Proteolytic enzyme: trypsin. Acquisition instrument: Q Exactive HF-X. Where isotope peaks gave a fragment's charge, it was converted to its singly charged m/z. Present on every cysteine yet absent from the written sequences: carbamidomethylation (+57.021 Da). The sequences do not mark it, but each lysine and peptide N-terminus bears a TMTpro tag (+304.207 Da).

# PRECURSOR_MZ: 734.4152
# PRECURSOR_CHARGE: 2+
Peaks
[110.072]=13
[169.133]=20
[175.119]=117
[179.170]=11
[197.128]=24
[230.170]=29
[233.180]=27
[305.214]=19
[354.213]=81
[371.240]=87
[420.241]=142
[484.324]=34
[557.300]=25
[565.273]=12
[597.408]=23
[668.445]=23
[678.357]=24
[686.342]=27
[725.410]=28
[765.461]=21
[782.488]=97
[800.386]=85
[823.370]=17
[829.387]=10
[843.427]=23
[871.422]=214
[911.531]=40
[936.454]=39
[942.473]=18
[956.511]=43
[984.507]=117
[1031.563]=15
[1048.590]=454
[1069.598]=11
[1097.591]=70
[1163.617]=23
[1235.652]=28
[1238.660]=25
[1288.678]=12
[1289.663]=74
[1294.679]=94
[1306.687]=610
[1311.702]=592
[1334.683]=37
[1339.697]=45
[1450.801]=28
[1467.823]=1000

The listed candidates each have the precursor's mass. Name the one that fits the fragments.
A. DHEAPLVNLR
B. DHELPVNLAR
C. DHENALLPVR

Select C (DHENALLPVR).

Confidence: almost certain
Annotated peaks: 1467.823 (p), 1048.590 (y9), 871.422 (b5), 420.241 (b1), 175.119 (y1), 984.507 (b6), 782.488 (y7), 371.240 (y3), 800.386 (b4), 354.213 (y3-NH3), 1097.591 (b7), 956.511 (a6), 911.531 (y8), 484.324 (y4), 725.410 (p-H2O(2+)), 686.342 (b3), 557.300 (b2), 597.408 (y5), 843.427 (a5), 668.445 (y6), 765.461 (y7-NH3), 305.214 (whole tag), 1031.563 (y9-NH3), 110.072 (H immonium), 1069.598 (a7)